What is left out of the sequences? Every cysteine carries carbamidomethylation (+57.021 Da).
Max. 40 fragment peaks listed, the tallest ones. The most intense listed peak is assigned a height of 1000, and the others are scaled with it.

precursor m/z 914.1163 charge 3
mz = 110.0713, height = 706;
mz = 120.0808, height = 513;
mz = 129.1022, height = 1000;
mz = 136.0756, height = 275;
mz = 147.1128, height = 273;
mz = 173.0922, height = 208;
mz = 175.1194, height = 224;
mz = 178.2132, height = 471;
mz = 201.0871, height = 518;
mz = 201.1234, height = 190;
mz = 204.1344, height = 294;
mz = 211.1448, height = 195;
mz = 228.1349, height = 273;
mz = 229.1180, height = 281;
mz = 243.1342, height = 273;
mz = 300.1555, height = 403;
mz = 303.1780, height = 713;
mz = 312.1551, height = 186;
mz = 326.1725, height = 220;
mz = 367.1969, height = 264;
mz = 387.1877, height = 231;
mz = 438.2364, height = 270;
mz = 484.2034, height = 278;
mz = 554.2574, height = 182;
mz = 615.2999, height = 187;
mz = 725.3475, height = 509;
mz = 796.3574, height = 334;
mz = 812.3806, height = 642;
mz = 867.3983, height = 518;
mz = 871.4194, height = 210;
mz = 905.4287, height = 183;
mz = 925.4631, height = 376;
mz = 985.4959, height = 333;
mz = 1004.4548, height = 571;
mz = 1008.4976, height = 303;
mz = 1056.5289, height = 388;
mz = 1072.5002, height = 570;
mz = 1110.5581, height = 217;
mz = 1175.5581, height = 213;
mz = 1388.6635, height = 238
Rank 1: AEVSDIANAILNGTDAIM[Oxidation]LSGETAYGK (almost certain, 99%)
Modified residues: oxidation on M18; Formula: C116H190N30O44S; Calculated mass: 2739.3273 Da; Bond coverage: 13 of 26
Fragment ions:
129.1022,y1-18
136.0756,Imm-Y
147.1128,y1
173.0922,a2
201.0871,b2
204.1344,y2
300.1555,b3
367.1969,y3
387.1877,b4
438.2364,y4
484.2034,b5-18
615.2999,b6
725.3475,y7
812.3806,y8
871.4194,b9
925.4631,y9
1008.4976,y10-64
1072.5002,y10

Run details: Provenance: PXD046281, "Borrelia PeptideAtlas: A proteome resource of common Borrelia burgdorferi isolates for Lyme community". Origin (species): Borreliella burgdorferi. Recorded for this sample: run type: fraction series; strain: B31-5A4; extract: total proteome, high pH reversed-phase fractionation; fraction: fraction 6.